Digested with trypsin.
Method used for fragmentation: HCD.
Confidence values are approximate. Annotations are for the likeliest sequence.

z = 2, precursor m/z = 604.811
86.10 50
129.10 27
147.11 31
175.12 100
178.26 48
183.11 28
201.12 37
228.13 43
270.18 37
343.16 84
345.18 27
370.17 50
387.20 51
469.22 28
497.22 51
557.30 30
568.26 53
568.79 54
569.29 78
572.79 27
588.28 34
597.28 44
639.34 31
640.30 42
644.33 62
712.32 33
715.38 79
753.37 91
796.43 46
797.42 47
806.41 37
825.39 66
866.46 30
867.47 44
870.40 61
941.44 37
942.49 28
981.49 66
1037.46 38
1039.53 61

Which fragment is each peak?
y1 147.11, y5 640.30, y6 753.37, y7 866.46, y8 981.49, b2 228.13, b3 343.16, y1-H2O 129.10, b6-NH3 639.34, immonium L/I 86.10

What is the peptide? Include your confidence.
LNDIISENYK 0.99

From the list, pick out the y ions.
y1, y5, y6, y7 and y8.

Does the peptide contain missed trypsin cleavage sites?
It has none.

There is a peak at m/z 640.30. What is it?
You are looking at y5 at m/z 640.30, which corresponds to the last 5 residues (SENYK), charge 1+.